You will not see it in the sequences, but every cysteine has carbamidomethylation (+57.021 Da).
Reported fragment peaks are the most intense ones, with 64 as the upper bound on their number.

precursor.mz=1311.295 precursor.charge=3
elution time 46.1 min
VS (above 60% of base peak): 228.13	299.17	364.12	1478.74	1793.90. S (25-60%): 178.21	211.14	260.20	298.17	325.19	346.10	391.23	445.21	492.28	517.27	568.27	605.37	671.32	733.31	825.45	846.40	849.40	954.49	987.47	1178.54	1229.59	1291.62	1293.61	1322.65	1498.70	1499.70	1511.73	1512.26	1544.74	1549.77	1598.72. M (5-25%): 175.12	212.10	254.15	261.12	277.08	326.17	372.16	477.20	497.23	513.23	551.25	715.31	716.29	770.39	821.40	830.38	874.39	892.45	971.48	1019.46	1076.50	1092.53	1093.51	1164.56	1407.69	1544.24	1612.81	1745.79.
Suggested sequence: LNAASEM(+15.99)LPLSM(+15.99)PNWNSIHPFAPVEQAEGYITMLK (prob. 90%)
Monoisotopic mass: 3930.8995 Da; Bond coverage: 13 of 34; Taxon: Flavobacterium johnsoniae; Neutral mass: 3930.863 Da; Order taken from the database: L1-N2, A4-M7, P9-H19, P20-F21, P23-A27, G29-Y30, L34-K35
Explained peaks:
m/z 260.20: y2
m/z 391.23: y3
m/z 492.28: y4
m/z 605.37: y5
m/z 825.45: y7
m/z 954.49: y8
m/z 1478.74: y13
m/z 1549.77: y14
m/z 1793.90: y16
m/z 228.13: b2
m/z 299.17: b3
m/z 733.31: b7
m/z 846.40: b8
m/z 568.27: b6-H2O
m/z 715.31: b7-H2O
m/z 716.29: b7-NH3
m/z 298.17: PLS internal
m/z 326.17: PVE internal
m/z 346.10: SEM(+15.99)-H2O internal
m/z 364.12: SEM(+15.99) internal
m/z 445.21: PLSM(+15.99) internal
m/z 477.20: SEM(+15.99)L internal

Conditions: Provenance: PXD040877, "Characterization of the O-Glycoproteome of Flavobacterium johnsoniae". The sample was prepared from Flavobacterium johnsoniae UW101. Experimental condition: strain: UW101; material: soluble fraction; extract: SDS-PAGE gel bands, trypsin digest. Proteins were digested with trypsin. Data acquired on Orbitrap Fusion Lumos.